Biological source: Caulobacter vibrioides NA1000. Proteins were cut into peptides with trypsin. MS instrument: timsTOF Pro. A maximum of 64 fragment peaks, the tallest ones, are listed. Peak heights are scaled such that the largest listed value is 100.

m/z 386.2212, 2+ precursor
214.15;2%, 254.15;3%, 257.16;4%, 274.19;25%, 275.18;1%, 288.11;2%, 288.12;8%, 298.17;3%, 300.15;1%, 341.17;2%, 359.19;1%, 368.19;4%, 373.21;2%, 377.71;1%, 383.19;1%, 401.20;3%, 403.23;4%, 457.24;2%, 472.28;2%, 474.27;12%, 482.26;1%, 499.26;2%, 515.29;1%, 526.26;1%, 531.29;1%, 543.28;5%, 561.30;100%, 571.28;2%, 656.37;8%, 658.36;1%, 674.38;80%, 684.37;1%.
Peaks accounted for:
- y(2) +VR, 274.19
- y(3) +E, 403.23
- y(4) +A, 474.27
- y(5) +S, 561.30
- y(6) +L, 674.38
- b(3) +PLS, 298.17
- y(2)-NH3, 257.16
- y(4)-NH3, 457.24
- y(6)-H2O, 656.37
- internal-SAE, 288.12
- internal-AEV, 300.15
- internal-LSAE, 401.20
Possible sequences:
  PLSAEVR: confident
Modified residues: none; Theoretical neutral mass: 770.4287 Da; Precursor error: -1.0 ppm; Backbone bonds with an ion: 5 of 6; Protein match: NAD-specific glutamate dehydrogenase GdhZ (gdhZ, A0A0H3C571); Protein positions: 1051-1057; Species: Caulobacter vibrioides; Observed mass: 770.428 Da; Residues the ladder does not order: V6-R7